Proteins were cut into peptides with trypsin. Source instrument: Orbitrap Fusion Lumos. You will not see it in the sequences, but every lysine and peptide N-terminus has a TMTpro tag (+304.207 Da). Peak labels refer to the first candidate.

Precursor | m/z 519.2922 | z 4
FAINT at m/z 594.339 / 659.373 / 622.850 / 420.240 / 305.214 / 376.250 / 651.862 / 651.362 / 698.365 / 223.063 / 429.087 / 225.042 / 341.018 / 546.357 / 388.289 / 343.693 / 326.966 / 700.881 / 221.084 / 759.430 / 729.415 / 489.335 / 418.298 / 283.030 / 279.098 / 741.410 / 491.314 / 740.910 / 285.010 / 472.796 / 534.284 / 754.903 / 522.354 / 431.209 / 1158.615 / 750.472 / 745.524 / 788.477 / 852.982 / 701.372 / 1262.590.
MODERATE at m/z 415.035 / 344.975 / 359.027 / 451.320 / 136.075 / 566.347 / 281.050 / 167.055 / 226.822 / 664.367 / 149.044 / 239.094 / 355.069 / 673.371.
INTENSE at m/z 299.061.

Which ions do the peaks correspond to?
{"451.320": "y1", "566.347": "y2", "729.415": "y3", "376.250": "b1", "489.335": "b2", "546.357": "b3", "788.477": "b5", "472.796": "b6++", "594.339": "b8++", "622.850": "b9++", "673.371": "b10++", "754.903": "b11++", "664.367": "b10-H2O++", "136.075": "Y immonium", "305.214": "cleaved tag"}

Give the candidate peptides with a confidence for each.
{"ALGELRQDGTYDK": "very high"}

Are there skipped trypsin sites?
Count: 1. Location: after R6.